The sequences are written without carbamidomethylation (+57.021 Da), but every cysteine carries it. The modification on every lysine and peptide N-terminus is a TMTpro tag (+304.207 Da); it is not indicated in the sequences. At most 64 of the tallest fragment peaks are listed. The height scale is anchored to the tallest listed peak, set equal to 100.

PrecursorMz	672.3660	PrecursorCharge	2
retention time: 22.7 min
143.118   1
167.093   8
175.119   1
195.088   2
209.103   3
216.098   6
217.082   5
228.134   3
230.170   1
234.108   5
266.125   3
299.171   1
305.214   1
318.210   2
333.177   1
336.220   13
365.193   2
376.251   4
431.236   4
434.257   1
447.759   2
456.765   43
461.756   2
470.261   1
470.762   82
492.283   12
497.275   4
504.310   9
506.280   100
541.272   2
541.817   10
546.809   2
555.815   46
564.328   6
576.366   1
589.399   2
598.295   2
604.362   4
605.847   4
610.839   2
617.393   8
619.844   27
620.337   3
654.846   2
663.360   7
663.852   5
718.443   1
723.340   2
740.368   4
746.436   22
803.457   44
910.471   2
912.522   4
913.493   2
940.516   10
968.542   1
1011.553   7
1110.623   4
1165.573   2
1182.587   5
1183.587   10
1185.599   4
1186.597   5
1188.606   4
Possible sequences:
- AQLEGHAVQS	confident
Formula: C51[13C]7H95N15[15N]2O19; Mass error: +0.7 ppm; Cleavages seen: 9 of 9; From protein: Neurofilament heavy polypeptide (Nefh, P19246); Position in protein: 274-283; Order taken from the database: none
Annotation: b7^2+ at 506.28, b6^2+ at 470.76, b8^2+ at 555.82, b5 at 803.46, b9^2+ at 619.84, b4 at 746.44, b6 at 940.52, b2 at 504.31, b3 at 617.39, int(GH-CO) at 167.09, parent-H2O^2+ at 663.36, b7 at 1011.55, y2-H2O at 216.10, y2-NH3 at 217.08, parent-NH3^2+ at 663.85, y2 at 234.11, b1 at 376.25, b7-H2O^2+ at 497.28, a6 at 912.52, b8 at 1110.62, int(GHA) at 266.13, int(VQ) at 228.13, int(HA) at 209.10, int(GH) at 195.09, y5 at 541.27, y6 at 598.30, b9-H2O^2+ at 610.84, a3 at 589.40, b8-H2O^2+ at 546.81, int(GHAV) at 365.19, b6-H2O^2+ at 461.76, intact tag at 305.21, y3 at 333.18, a4 at 718.44, int(AVQ) at 299.17

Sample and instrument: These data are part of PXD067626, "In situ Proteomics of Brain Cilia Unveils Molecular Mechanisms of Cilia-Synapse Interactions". In terms of species, the sample is from Mus musculus. Recorded for this sample: extract: streptavidin-enriched biotinylated proteins; fraction: fraction 2. Proteolytic enzyme: trypsin. Fragmentation technique: HCD.